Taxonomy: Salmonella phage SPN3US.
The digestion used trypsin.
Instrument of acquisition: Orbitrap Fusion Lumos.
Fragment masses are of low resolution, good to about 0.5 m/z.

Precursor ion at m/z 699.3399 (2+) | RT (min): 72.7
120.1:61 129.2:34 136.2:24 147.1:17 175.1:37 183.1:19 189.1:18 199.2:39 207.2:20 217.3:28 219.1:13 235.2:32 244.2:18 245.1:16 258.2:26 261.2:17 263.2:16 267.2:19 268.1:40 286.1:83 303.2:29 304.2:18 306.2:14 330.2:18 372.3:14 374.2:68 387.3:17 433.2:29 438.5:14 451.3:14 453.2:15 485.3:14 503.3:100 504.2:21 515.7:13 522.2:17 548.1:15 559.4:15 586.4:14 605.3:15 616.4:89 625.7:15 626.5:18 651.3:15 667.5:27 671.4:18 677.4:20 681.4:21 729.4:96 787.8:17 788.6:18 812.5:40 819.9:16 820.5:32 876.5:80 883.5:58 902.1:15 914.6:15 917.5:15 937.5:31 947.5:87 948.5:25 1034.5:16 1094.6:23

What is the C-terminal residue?
Arginine (R)

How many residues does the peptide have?
12 residues in total.

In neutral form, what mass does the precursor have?
1396.665 Da, which is the difference m/z − 1.00728 multiplied by 2.

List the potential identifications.
DTSFAM[Oxidation]LLEAQR (confidence 0.99)

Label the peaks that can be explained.
ion	m/z
y(1)	175.1
y(2)	303.2
y(3)	374.2
y(4)	503.3
y(5)	616.4
y(6)	729.4
y(7)	876.5
y(8)	947.5
y(9)	1094.6
y(9)++	548.1
b(3)	304.2
b(4)	451.3
b(5)	522.2
b(2)-H2O	199.2
b(3)-H2O	286.1
b(4)-H2O	433.2
b(6)-H2O	651.3
a(2)	189.1
F immonium	120.1
y(8) 13C	948.5

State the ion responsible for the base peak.
m/z 503.3, ion y(4), the last 4 residues (EAQR), charge 1+.

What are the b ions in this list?
b3, b4 and b5.

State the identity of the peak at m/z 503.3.
m/z: 503.3 | Ion: y(4) | Description: the last 4 residues (EAQR), charge 1+

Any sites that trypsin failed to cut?
No, none.